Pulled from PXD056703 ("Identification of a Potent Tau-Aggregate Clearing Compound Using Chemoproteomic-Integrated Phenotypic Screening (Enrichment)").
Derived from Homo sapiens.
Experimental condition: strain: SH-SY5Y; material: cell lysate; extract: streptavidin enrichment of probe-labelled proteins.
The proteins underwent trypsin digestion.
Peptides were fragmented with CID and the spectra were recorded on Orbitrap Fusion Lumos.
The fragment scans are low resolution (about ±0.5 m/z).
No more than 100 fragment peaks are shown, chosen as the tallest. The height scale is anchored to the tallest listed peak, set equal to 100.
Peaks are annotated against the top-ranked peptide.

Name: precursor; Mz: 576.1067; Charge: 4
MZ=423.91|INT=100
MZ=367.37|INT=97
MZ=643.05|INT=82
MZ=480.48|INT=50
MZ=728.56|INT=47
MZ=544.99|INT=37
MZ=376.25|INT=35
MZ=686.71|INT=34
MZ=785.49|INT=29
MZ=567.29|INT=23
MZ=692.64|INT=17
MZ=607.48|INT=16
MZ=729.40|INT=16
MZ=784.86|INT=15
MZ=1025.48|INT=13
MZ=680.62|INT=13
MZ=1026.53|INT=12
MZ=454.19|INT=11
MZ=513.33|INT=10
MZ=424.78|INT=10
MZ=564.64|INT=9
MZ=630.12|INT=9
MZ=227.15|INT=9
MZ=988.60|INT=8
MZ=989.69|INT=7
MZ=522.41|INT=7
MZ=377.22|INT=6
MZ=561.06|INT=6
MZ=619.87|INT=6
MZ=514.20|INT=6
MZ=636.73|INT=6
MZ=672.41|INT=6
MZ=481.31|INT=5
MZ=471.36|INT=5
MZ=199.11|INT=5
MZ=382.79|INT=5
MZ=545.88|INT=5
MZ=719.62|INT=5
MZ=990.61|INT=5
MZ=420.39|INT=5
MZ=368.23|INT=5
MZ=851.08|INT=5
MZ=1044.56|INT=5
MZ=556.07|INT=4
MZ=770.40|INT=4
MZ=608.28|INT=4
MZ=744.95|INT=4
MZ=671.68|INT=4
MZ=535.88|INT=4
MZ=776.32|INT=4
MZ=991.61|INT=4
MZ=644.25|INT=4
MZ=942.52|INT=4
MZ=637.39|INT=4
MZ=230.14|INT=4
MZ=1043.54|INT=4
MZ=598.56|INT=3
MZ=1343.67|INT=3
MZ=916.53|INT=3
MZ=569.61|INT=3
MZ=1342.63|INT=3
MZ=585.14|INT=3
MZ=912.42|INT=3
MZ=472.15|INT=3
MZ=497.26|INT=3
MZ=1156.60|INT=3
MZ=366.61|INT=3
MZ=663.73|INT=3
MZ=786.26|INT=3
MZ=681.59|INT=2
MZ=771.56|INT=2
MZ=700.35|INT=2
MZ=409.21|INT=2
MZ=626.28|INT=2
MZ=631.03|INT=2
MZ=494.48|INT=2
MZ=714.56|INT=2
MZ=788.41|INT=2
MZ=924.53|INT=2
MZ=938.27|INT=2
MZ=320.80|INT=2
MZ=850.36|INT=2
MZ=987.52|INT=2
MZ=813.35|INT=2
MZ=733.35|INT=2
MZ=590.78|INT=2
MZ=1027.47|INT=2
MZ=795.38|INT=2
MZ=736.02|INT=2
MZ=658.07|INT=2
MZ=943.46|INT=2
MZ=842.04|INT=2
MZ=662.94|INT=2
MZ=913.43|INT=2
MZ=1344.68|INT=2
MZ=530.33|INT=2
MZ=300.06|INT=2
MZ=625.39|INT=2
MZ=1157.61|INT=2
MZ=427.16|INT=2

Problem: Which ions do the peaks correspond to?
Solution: 376.25: y1+, 367.37: y2++, 423.91: y3++, 480.48: y4++, 544.99: y5++, 630.12: y7++, 680.62: y8++, 454.19: y8+++, 744.95: y9++, 938.27: y13++, 692.64: y15+++, 227.15: b2+, 700.35: b7+, 813.35: b8+, 942.52: b9+, 1043.54: b10+, 1156.60: b11+, 607.48: b12++, 1342.63: b13+, 728.56: b14++, 784.86: b15++, 1025.48: b10-H2O+, 513.33: b10-H2O++, 567.29: b6-H2O+ or y11-H2O+++, 377.22: y1+ M+1, 943.46: b9+ M+1, 1157.61: b11+ M+1

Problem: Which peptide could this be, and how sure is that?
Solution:
1) ILSISADIETIGEILK(+229.16)K(+229.16) 99%

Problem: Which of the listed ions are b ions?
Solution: b2, b7, b8, b9, b10, b11, b12, b13, b14 and b15.

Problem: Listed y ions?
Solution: y1, y2, y3, y4, y5, y7, y8, y9, y13 and y15.

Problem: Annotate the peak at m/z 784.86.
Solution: m/z 784.86 corresponds to b15++, i.e. the first 15 residues (ILSISADIETIGEIL), charge 2+.

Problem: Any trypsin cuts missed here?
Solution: Yes: after K16 (1 in all).